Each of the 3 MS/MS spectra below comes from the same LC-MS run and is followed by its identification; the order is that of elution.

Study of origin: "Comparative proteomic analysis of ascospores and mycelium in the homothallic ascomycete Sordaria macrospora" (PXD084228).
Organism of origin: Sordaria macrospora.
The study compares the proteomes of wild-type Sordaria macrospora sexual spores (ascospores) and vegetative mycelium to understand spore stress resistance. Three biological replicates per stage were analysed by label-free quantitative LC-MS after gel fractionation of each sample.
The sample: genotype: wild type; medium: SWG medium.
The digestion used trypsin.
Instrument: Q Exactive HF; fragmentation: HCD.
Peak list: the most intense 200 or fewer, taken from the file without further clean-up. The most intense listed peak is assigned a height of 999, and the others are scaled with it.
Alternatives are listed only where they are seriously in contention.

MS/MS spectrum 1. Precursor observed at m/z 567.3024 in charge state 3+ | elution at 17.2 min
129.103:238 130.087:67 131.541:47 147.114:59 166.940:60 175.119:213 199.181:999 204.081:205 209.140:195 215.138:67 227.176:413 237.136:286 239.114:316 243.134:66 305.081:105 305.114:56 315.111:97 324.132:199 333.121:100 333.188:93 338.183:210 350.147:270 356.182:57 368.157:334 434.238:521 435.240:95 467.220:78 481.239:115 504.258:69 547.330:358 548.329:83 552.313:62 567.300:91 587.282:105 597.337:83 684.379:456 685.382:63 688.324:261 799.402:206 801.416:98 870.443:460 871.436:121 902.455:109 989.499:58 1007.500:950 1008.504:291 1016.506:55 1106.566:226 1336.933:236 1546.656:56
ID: ILETHVHADHLTASR - secure, 99%
Peak assignments: 175.12 y1 | 333.19 y3 | 434.24 y4 | 547.33 y5 | 684.38 y6 | 799.40 y7 | 870.44 y8 | 1007.50 y9 | 504.26 y9^2+ | 1106.57 y10 | 227.18 b2 | 1016.51 b9 | 989.50 y9-H2O | 199.18 a2 | 567.30 p^3+ | 209.14 internal-HV-CO | 215.14 internal-LT | 237.14 internal-HV | 239.11 internal-TH | 243.13 internal-LE | 324.13 internal-HAD | 338.18 internal-THV | 350.15 internal-ETH-H2O | 368.16 internal-ETH | 481.24 internal-LETH | 435.24 y4 isotope | 548.33 y5 isotope | 685.38 y6 isotope | 1008.50 y9 isotope

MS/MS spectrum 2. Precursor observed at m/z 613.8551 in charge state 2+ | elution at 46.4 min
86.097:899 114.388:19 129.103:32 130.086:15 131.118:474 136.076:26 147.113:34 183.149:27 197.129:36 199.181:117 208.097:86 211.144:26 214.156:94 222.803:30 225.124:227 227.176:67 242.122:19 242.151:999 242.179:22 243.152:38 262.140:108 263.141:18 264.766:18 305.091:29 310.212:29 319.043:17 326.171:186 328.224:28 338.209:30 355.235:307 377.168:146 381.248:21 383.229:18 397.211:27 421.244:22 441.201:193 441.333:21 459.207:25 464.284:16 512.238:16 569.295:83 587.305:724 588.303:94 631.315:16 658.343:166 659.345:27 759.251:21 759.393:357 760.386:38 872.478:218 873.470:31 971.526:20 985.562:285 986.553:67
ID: LQLITAPLDDK - secure, 99%
Peak assignments: 147.11 y1 | 262.14 y2 | 377.17 y3 | 587.31 y5 | 658.34 y6 | 759.39 y7 | 872.48 y8 | 985.56 y9 | 242.15 b2 | 355.24 b3 | 129.10 y1-H2O | 130.09 y1-NH3 | 569.30 y5-H2O | 225.12 b2-NH3 | 338.21 b3-NH3 | 214.16 a2 | 183.15 internal-PL-CO | 199.18 internal-LI-CO | 211.14 internal-PL | 227.18 internal-LI | 310.21 internal-LIT-H2O | 326.17 internal-PLD | 328.22 internal-LIT | 383.23 internal-ITAP | 397.21 internal-APLD | 441.20 internal-PLDD | 86.10 imm L/I | 243.15 b2 isotope | 263.14 y2 isotope | 588.30 y5 isotope | 659.35 y6 isotope

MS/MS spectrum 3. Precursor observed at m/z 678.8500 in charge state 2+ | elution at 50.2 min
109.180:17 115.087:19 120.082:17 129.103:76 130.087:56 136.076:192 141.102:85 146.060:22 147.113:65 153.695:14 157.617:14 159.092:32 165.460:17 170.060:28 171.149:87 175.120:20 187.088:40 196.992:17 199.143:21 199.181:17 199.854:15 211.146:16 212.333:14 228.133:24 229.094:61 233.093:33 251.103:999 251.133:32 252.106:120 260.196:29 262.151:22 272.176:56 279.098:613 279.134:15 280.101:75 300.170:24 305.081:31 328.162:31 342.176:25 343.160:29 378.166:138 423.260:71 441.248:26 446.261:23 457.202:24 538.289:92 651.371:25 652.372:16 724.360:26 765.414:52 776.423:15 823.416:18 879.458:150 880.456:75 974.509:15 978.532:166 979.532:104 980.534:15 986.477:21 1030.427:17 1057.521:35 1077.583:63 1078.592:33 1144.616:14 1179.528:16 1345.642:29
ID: IWAYVYDEGLK - probable, 90%
Peak assignments: 147.11 y1 | 260.20 y2 | 446.26 y4 | 823.42 y7 | 986.48 y8 | 1057.52 y9 | 300.17 b2 | 129.10 y1-H2O | 130.09 y1-NH3 | 272.18 a2 | 136.08 imm Y | 159.09 imm W
Likely co-fragmented peptide: DYVVNNIDYLK, 2+, precursor 678.35. Ions: 279.10 b2 | 378.17 b3 | 423.26 y3 | 538.29 y4 | 651.37 y5 | 765.41 y6 | 879.46 y7 | 978.53 y8